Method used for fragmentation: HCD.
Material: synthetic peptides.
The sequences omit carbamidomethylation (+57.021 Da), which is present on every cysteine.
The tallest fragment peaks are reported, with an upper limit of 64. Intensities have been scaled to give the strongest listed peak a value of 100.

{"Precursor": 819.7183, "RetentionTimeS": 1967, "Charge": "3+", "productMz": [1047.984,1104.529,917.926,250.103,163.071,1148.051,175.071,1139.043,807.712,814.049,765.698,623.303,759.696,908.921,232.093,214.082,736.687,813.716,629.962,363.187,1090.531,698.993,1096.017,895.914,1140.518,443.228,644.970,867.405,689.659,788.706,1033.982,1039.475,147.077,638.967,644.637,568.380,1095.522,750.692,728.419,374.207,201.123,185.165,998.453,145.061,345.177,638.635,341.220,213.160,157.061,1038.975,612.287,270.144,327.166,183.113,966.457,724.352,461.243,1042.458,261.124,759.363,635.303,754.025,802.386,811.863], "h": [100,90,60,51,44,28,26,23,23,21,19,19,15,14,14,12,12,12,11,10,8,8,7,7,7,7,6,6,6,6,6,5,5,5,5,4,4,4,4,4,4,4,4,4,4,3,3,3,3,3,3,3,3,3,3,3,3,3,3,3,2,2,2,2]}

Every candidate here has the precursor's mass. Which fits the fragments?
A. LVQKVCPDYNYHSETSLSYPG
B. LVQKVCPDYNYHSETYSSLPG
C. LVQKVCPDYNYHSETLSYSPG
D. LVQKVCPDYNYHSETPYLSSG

LVQKVCPDYNYHSETPYLSSG (D).

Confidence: very high
What each peak is: 145.06 y2-H2O; 147.08 int(SS-CO); 157.06 int(SS-H2O); 163.07 y2; 175.07 int(SS); 183.11 int(LS-H2O); 185.17 a2; 201.12 int(LS); 213.16 b2; 232.09 y3-H2O; 250.10 y3; 261.12 int(PY); 341.22 b3; 345.18 y4-H2O; 363.19 y4; 374.21 int(PYL); 461.24 int(PYLS); 568.38 b5; 623.30 y6; 724.35 y7; 728.42 b6; 759.36 b12^2; 813.72 prec-H2O^3; 814.05 prec-NH3^3; 867.41 b14^2; 908.92 b15-H2O^2; 917.93 b15^2; 966.46 b16^2; 1038.98 b17-H2O^2; 1039.48 b17-NH3^2; 1047.98 b17^2; 1095.52 b18-H2O^2; 1096.02 b18-NH3^2; 1104.53 b18^2; 1139.04 b19-H2O^2; 1148.05 b19^2